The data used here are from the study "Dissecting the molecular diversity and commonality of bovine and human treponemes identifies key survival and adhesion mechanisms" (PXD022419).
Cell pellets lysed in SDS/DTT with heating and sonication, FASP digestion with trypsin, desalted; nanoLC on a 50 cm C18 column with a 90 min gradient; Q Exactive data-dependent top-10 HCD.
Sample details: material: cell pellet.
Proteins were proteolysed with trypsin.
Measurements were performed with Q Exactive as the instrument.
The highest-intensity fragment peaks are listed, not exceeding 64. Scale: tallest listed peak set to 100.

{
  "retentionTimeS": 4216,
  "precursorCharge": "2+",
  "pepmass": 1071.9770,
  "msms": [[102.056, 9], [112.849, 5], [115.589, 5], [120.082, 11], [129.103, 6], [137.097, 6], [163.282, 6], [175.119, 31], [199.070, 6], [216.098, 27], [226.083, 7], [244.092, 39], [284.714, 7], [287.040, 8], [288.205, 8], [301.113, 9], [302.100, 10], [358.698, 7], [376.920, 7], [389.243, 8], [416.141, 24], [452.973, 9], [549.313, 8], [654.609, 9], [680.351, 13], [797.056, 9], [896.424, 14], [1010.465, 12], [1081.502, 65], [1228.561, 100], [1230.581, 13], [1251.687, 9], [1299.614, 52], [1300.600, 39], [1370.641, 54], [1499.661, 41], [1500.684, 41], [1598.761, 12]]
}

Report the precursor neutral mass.
First m/z − 1.00728, then × 2: 2141.939 Da.

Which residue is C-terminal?
Arginine (R).

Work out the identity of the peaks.
175.119 = y1; 288.205 = y2; 549.313 = y4; 680.351 = y5; 896.424 = y7; 1010.465 = y8; 1081.502 = y9; 1228.561 = y10; 1299.614 = y11; 1370.641 = y12; 1598.761 = y14; 244.092 = b2; 301.113 = b3; 416.141 = b4; 226.083 = b2-18; 216.098 = a2; 302.100 = internal-EGD; 102.056 = imm E; 120.082 = imm F

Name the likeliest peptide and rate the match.
NEGDEVEAAFANSEMNFIR
How sure: 0.99

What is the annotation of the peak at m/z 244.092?
At m/z 244.092 the ion is b2, which denotes the first 2 residues (NE), charge 1+.